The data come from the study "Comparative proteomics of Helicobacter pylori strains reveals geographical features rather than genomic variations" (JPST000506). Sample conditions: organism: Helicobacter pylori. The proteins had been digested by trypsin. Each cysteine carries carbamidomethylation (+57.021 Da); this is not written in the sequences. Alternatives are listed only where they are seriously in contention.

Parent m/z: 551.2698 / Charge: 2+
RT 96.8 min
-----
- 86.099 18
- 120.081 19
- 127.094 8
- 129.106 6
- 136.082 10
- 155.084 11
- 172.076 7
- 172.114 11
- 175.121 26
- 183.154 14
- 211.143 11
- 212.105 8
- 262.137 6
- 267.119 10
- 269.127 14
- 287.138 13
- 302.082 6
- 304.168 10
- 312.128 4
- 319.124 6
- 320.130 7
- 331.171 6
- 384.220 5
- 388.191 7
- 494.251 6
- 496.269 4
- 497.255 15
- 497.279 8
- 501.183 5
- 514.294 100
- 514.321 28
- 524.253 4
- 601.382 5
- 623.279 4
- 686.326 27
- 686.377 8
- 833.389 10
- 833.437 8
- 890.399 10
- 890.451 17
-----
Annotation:
| m/z | ion |
|---|---|
| 175.121 | y1 +R |
| 304.168 | y2 +E |
| 890.451 | y8 |
| 494.251 | y9^2+ +P |
| 212.105 | b3 +GGP |
| 269.127 | b4 +G |
| 287.138 | y2-NH3 |
| 497.279 | y4-NH3 |
| 155.084 | int(GP) |
| 320.130 | int(FGD) |
| 86.099 | immonium L/I |
| 120.081 | immonium F |
ID: GGPGFGDPIER
Conf.: 99%
Modified residues: none
Molecular formula: C48H72N14O16
Mass error: -0.0 ppm
Bond coverage: 5 of 10
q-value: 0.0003
Observed mass: 1100.525 Da
Residues the ladder does not order: F5-I9